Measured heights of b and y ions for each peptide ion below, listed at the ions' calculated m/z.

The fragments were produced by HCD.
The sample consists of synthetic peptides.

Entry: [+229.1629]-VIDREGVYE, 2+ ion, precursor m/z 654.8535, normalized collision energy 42
148.06 29 y1
311.12 84 y2
329.24 86 b1
357.23 62 b4^2
421.75 21 b5^2
442.32 48 b2
450.26 52 b6^2
499.80 22 b7^2
557.35 85 b3
581.33 11 b8^2
713.45 15 b4
752.36 100 y6
842.49 10 b5
867.38 15 y7
899.51 23 b6
980.47 36 y8
998.58 5 b7

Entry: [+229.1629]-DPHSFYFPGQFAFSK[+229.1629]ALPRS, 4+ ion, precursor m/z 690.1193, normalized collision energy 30
290.16 7 b3^2
333.67 13 b4^2
345.20 60 b1
359.20 2 y3
407.21 21 b5^2
442.25 2 b2
488.74 32 b6^2
494.31 2 y7^2
543.32 1 y5
545.65 18 y13^3
562.27 14 b7^2
567.85 4 y8^2
579.31 4 b3
594.67 5 y14^3
603.36 7 y9^2
666.34 2 b4
676.90 10 y10^2
740.93 5 y11^2
769.44 11 y12^2
772.74 4 y18^3
805.09 24 y19^3
813.41 2 b5
817.96 100 y13^2
891.50 20 y14^2
973.03 14 y15^2
976.47 4 b6
1046.56 7 y16^2
1090.08 11 y17^2
1123.54 5 b7

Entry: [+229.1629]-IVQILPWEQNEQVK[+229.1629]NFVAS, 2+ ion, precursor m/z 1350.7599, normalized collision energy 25
343.25 8 b1
442.32 12 b2
570.38 12 b3
683.47 34 b4
796.55 100 b5
893.60 1 b6
894.52 8 y6
952.99 4 y14^2
993.59 2 y7
1009.53 2 y15^2
1079.68 3 b7
1082.63 11 b14^2
1121.65 3 y8
1139.65 7 b15^2
1179.64 1 y18^2
1208.72 5 b8
1213.19 13 b16^2
1250.69 1 y9
1262.72 30 b17^2
1298.24 24 b18^2
1336.78 2 b9
1364.74 3 y10
1492.80 2 y11
1904.97 4 y14

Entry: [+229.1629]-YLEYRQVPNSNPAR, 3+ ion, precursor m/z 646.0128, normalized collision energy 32
175.12 45 y1
378.19 9 y7^2
477.77 18 b5^2
591.33 18 b7^2
635.36 64 b3
651.34 100 y11^2
740.39 9 b10^2
755.38 55 y7
772.40 9 y13^2
797.41 45 b11^2
798.42 27 b4
854.45 18 y8
881.46 27 b13^2
982.51 9 y9

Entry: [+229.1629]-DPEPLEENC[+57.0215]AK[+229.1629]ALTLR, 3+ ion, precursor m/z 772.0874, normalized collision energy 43
175.12 32 y1
288.20 5 y2
345.20 100 b1
389.25 6 y3
442.25 8 b2
501.34 2 y7^2
502.33 4 y4
571.29 45 b3
573.37 6 y5
581.35 2 y8^2
638.37 4 y9^2
668.35 3 b4
702.90 3 y10^2
767.42 2 y11^2
781.43 6 b5
823.96 2 y12^2
871.45 2 b11^2
872.48 9 y13^2
906.96 2 b12^2
910.47 4 b6
930.63 1 y6
985.53 3 y15^2
1001.67 1 y7
1039.51 2 b7
1161.70 2 y8
1275.74 2 y9
1404.78 1 y10
1533.83 1 y11

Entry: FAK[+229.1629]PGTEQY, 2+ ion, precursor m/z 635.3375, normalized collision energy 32
182.08 10 y1
219.11 2 b2
310.14 4 y2
480.77 4 b7^2
544.80 16 b8^2
576.37 100 b3
694.30 33 y6
730.44 6 b5
831.49 8 b6
960.54 19 b7
1051.56 4 y7

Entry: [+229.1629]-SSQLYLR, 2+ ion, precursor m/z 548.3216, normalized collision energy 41
175.12 100 y1
288.20 10 y2
317.20 8 b1
404.23 11 b2
451.27 5 y3
532.29 78 b3
564.35 5 y4
645.38 63 b4
692.41 4 y5
779.44 10 y6
808.44 23 b5

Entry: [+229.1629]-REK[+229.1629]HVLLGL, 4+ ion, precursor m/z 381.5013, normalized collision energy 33
132.10 28 y1
189.12 18 y2
337.22 42 b4^3
370.24 81 b5^3
407.93 100 b6^3
415.29 1 y4
436.79 3 b3^2
445.63 34 b7^3
464.63 57 b8^3
505.32 27 b4^2
554.85 28 b5^2
611.40 21 b6^2

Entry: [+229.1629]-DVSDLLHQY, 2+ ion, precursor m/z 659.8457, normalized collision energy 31
182.08 1 y1
310.14 7 y2
345.20 3 b1
444.27 3 b2
447.20 19 y3
505.28 32 b7^2
531.30 2 b3
560.28 2 y4
569.31 33 b8^2
646.32 39 b4
673.37 3 y5
759.41 52 b5
872.49 100 b6
1009.55 12 b7

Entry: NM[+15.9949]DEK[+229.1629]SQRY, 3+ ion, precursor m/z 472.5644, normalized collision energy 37
182.08 33 y1
262.09 5 b2
338.18 15 y2
455.77 60 y5^2
466.24 13 y3
520.29 100 y6^2
553.27 58 y4
577.80 94 y7^2
651.32 4 y8^2

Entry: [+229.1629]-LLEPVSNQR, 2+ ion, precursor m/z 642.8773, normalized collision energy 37
175.12 100 y1
303.18 5 y2
343.25 61 b1
417.22 5 y3
456.34 35 b2
504.25 7 y4
585.38 88 b3
603.32 3 y5
700.37 84 y6
781.50 22 b5
829.42 19 y7
868.53 9 b6
942.50 40 y8
982.58 7 b7

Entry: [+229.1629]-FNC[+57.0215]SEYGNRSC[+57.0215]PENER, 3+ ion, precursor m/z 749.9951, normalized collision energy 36
175.12 100 y1
304.16 7 y2
377.24 21 b1
418.20 29 y3
491.28 14 b2
547.25 7 y4
609.77 7 y10^2
644.30 43 y5
651.31 14 b3
679.31 14 b9^2
691.30 64 y11^2
722.83 7 b10^2
738.34 21 b4
802.84 29 b11^2
804.33 21 y6
867.39 71 b5
879.35 7 y14^2
891.36 43 y7
915.89 43 b13^2
936.37 29 y15^2
972.91 36 b14^2
1030.45 29 b6
1037.43 50 b15^2
1087.47 14 b7
1201.51 36 b8

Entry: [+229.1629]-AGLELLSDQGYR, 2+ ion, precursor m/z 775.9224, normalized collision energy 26
175.12 13 y1
301.21 16 b1
358.23 5 b2
395.20 3 y3
471.31 11 b3
523.26 100 y4
600.36 20 b4
638.29 2 y5
713.44 14 b5
725.32 7 y6
826.52 15 b6
838.41 6 y7
913.56 5 b7
951.49 11 y8
1028.58 62 b8
1080.53 7 y9
1156.64 4 b9
1193.62 2 y10
1213.66 4 b10
1250.64 9 y11
1376.73 5 b11

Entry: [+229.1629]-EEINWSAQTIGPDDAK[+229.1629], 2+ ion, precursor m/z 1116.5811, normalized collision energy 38
359.21 34 b1
376.28 38 y1
447.31 100 y2
488.26 85 b2
562.34 40 y3
601.34 38 b3
677.37 3 y4
715.38 67 b4
774.42 25 y5
831.44 65 y6
901.46 22 b5
944.53 15 y7
988.49 19 b6
1045.57 12 y8
1059.53 10 b7
1173.63 3 y9
1187.59 13 b8
1244.67 7 y10
1288.64 7 b9
1331.70 5 y11
1401.72 2 b10
1458.74 1 b11
1517.78 2 y12
1631.82 1 y13